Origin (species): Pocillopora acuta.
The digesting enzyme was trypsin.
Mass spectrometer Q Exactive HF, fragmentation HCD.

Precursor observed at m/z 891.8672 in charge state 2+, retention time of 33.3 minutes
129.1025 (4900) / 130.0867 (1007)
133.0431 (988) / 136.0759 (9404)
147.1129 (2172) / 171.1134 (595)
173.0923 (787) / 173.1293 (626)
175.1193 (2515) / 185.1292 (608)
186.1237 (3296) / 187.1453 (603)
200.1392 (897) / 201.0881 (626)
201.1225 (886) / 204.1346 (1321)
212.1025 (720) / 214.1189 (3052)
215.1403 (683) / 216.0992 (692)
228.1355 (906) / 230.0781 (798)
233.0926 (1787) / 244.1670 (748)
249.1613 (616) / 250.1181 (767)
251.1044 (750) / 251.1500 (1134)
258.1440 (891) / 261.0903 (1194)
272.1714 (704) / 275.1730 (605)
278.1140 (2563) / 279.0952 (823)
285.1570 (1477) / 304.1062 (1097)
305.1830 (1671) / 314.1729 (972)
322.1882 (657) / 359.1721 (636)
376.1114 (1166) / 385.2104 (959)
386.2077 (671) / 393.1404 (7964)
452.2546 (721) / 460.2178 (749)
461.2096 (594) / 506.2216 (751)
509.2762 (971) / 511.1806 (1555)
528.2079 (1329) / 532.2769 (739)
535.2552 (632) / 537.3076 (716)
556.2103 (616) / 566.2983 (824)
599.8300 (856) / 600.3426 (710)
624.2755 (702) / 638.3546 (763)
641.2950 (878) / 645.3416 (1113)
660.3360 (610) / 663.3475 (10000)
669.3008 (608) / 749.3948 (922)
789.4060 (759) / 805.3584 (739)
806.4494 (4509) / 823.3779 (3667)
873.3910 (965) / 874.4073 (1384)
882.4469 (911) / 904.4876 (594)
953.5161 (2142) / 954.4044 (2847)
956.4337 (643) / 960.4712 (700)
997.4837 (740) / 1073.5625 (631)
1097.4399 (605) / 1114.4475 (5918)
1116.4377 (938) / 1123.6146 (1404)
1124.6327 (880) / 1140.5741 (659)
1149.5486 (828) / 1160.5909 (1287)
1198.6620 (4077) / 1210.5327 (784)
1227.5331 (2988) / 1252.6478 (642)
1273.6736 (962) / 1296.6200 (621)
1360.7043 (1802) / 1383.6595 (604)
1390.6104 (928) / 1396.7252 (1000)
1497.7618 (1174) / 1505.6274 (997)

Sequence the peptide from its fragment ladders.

The precursor sits at m/z 891.8672 with charge 2+, so the neutral mass is 1781.720 Da.

Starting from water plus a proton (19.018), the y series reads from the C-terminus:
y1 147.1129: +128.0951 = K
y2 204.1346: +57.0217 = G
y3 305.1830: +101.0484 = T
y4 452.2546: +147.0716 = F
y5 509.2762: +57.0216 = G
y6 566.2983: +57.0221 = G
y7 663.3475: +97.0492 = P
y8 823.3779: +160.0304 = C(+57.02)
y9 954.4044: +131.0265 = M
y10 1114.4475: +160.0431 = C(+57.02)
y11 1227.5331: +113.0856 = L/I
y12 1390.6104: +163.0773 = Y
y13 1505.6274: +115.0170 = D
Remainder from the last y ion to MH+: 277.10 = a mass that would fit N + Y

b ladder as read from the N-terminus, with a proton (1.007) as the base:
b2 278.1140: +277.1067 = a mass that would fit N + Y
b3 393.1404: +115.0264 = D
b4 556.2103: +163.0699 = Y
b5 669.3008: +113.0905 = L/I

So far the sequence reads {277.1067}DYLC(cam)MC(cam)PGGFTGK, with masses in place of the unread parts. Any L could be I.

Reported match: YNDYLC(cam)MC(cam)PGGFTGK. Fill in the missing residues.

277.1067: YN, 277.106 by calculation
Whole peptide: calculated 1781.721 Da, measured 1781.720.

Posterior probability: 99%
Labelled peaks:
y1-H2O	129.1025
y1-NH3	130.0867
imm(C(cam))	133.0431
imm(Y)	136.0759
y1	147.1129
y2-H2O	186.1237
y2	204.1346
int(PGG)	212.1025
int(ND)	230.0781
a2	250.1181
b2-NH3	261.0903
b2	278.1140
y3	305.1830
int(PGGF)	359.1721
b3-NH3	376.1114
b3	393.1404
y4	452.2546
int(PGGFT)	460.2178
y5	509.2762
a4	528.2079
b4	556.2103
y6	566.2983
a5	641.2950
y7-H2O	645.3416
y7	663.3475
b5	669.3008
y8-H2O	805.3584
y8	823.3779
y9	954.4044
y10-NH3	1097.4399
y10	1114.4475
y11	1227.5331
y12	1390.6104
y13	1505.6274
Further peaks fit a co-eluting peptide: NVATGSEGLFPATYVQK, 2+, precursor 891.46. Ions: b2 214.1189, y2 275.1730, b3 285.1570, y4 537.3076, y5 638.3546, y8 953.5161, y10 1123.6146, y14 1497.7618